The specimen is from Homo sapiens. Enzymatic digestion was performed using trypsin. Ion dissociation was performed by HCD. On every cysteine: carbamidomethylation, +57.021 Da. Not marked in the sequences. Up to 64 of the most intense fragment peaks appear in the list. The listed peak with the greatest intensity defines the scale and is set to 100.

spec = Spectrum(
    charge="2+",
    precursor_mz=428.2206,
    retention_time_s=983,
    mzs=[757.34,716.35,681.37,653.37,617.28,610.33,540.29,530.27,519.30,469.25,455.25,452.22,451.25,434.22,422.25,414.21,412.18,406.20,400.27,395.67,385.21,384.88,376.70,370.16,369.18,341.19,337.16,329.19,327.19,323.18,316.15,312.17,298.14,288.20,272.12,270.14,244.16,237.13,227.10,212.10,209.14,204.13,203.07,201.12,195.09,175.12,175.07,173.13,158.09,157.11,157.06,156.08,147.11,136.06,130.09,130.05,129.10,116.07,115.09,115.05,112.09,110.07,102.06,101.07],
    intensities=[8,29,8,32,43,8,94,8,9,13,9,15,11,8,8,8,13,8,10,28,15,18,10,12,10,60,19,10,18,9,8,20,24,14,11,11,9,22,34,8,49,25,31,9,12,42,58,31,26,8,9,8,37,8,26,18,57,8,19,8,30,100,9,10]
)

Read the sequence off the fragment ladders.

From precursor m/z 428.2206 and charge 2+, the neutral mass comes to 854.427 Da.

The y ladder begins at 19.018 (water plus a proton) and is read from the C-terminus:
y1 147.11: +128.09 = K
y2 204.13: +57.02 = G
y3 341.19: +137.06 = H
y4 469.25: +128.06 = Q
y5 540.29: +71.04 = A
y6 653.37: +113.08 = L/I
The gap from the last y ion to the whole peptide (MH+) is 202.06, which corresponds to a gap (could be A + M, or D + S, in either order)

Starting from a proton (1.007), the b series reads from the N-terminus:
b2 203.07: +202.06 = a gap (could be A + M, or D + S, in either order)
b3 316.15: +113.08 = L/I

From these steps alone: (202.06 Da)LAQHGK. I and L are not distinguished.

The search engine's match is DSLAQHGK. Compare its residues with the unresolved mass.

- DS: calculated 202.059, observed 202.06
Total: 854.425 Da calculated, 854.427 Da from the precursor.

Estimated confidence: 99%
Peaks accounted for: y1 = 147.11; y2 = 204.13; y3 = 341.19; y4 = 469.25; y5 = 540.29; y6 = 653.37; y6 2+ = 327.19; b2 = 203.07; b3 = 316.15; y1-H2O = 129.10; y1-NH3 = 130.09; y3-H2O = 323.18; y4-NH3 = 452.22; b3-H2O = 298.14; b4-H2O = 369.18; a2 = 175.07; internal-SL-CO = 173.13; internal-HG = 195.09; internal-SL = 201.12; internal-AQH = 337.16; imm. Q = 101.07; imm. H = 110.07